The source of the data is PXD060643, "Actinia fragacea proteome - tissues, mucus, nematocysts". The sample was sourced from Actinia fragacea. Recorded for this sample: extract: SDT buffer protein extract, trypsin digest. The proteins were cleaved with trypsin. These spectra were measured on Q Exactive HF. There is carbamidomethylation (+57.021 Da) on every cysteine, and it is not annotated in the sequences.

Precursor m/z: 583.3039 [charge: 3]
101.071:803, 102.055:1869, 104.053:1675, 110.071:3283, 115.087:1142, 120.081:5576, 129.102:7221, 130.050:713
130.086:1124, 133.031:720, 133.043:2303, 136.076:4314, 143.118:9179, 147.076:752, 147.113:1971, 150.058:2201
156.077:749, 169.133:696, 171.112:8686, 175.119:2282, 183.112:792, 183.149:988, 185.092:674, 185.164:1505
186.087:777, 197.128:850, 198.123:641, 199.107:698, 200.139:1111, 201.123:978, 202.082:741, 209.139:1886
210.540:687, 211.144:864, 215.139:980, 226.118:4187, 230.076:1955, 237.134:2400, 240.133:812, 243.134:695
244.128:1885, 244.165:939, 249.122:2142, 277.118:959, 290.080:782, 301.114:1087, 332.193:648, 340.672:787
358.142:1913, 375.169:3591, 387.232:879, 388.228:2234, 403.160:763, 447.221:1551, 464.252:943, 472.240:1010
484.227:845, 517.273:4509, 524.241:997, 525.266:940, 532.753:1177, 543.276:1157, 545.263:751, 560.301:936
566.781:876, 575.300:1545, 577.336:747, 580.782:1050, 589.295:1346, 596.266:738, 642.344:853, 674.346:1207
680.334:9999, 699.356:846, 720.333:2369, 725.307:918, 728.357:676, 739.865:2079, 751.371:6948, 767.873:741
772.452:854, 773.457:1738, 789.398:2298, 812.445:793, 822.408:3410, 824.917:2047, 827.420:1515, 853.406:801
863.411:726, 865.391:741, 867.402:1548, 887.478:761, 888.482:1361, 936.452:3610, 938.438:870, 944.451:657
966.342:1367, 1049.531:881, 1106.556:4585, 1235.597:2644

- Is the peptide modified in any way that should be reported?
  No, none to report.

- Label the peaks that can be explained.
  y1 +R 175.12, y3 +NV 388.23, y4 +E 517.27, y5 +Y 680.33, y5++ 340.67, y6 +A 751.37, y7 +A 822.41, y8 +N 936.45, y9 +L 1049.53, y9++ 525.27, y10 +G 1106.56, y11 +E 1235.60, y13++ +DK 739.87, y14++ +V 789.40, y15++ +A 824.92, b2 +VA 171.11, b6 642.34, b8 +GL 812.45, y10-NH3++ 545.26, a2 143.12, int. NA 186.09, int. DK 244.13, int. VDKE 472.24, E immonium 102.06, Y immonium 136.08

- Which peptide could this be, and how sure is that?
  VAVDKEGLNAAYENVR
Conf.: high

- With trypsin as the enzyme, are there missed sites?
  It contains 1, located after K5.

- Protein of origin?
  Coactosin-like protein (LOC116289870, A0A6P8HC14, Actinia tenebrosa), residues 2 to 17.

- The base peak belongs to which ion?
  At m/z 680.334: y5, corresponding to the last 5 residues (YENVR), charge 1+.

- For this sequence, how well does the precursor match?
  The deviation from the calculated m/z of 583.3040 is -0.1 ppm.